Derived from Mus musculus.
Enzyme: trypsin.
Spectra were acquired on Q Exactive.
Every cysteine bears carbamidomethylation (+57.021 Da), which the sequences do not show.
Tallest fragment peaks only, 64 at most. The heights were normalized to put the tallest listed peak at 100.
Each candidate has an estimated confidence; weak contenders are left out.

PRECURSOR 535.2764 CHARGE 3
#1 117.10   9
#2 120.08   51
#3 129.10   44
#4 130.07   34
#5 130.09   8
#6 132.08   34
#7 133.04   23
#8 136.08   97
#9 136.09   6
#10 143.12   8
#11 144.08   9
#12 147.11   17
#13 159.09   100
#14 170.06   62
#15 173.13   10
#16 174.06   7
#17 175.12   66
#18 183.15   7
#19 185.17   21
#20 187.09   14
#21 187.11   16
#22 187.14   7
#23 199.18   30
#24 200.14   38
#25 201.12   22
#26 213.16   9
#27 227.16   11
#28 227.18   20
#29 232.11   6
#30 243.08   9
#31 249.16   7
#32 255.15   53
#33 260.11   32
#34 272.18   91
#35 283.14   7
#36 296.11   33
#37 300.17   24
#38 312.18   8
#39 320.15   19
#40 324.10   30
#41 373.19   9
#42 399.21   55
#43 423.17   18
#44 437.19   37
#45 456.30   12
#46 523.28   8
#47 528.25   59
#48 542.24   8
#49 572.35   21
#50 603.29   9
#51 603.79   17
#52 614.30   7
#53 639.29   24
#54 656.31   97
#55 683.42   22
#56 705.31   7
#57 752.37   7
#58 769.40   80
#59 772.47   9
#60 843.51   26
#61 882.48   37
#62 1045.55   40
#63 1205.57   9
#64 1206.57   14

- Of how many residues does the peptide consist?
  It has 12 residues.

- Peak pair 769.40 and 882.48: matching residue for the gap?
  Observed difference: 113.08. Matching residue: leucine or isoleucine (L/I). Residue mass: 113.08.

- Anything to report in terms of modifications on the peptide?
  No, none to report.

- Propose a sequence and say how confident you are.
  #1 WLVCYLLQESHR (confidence 0.99)

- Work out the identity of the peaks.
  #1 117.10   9 unknown
#2 120.08   51 unknown
#3 129.10   44 unknown
#4 130.07   34 unknown
#5 130.09   8 unknown
#6 132.08   34 unknown
#7 133.04   23 imm. C(cam)
#8 136.08   97 imm. Y
#9 136.09   6 unknown
#10 143.12   8 unknown
#11 144.08   9 unknown
#12 147.11   17 unknown
#13 159.09   100 imm. W
#14 170.06   62 unknown
#15 173.13   10 unknown
#16 174.06   7 unknown
#17 175.12   66 y1
#18 183.15   7 unknown
#19 185.17   21 int LV-CO
#20 187.09   14 unknown
#21 187.11   16 unknown
#22 187.14   7 unknown
#23 199.18   30 int LL-CO
#24 200.14   38 unknown
#25 201.12   22 unknown
#26 213.16   9 int LV
#27 227.16   11 unknown
#28 227.18   20 int LL
#29 232.11   6 int VC-CO
#30 243.08   9 unknown
#31 249.16   7 unknown
#32 255.15   53 unknown
#33 260.11   32 int VC
#34 272.18   91 a2
#35 283.14   7 unknown
#36 296.11   33 int CY-CO
#37 300.17   24 b2
#38 312.18   8 y2
#39 320.15   19 y5-NH3^2+
#40 324.10   30 int CY
#41 373.19   9 int LVC
#42 399.21   55 y3
#43 423.17   18 int VCY
#44 437.19   37 int CYL
#45 456.30   12 unknown
#46 523.28   8 y8^2+
#47 528.25   59 y4
#48 542.24   8 unknown
#49 572.35   21 unknown
#50 603.29   9 y9^2+
#51 603.79   17 unknown
#52 614.30   7 unknown
#53 639.29   24 y5-NH3
#54 656.31   97 y5
#55 683.42   22 unknown
#56 705.31   7 unknown
#57 752.37   7 y6-NH3
#58 769.40   80 y6
#59 772.47   9 unknown
#60 843.51   26 unknown
#61 882.48   37 y7
#62 1045.55   40 y8
#63 1205.57   9 y9
#64 1206.57   14 unknown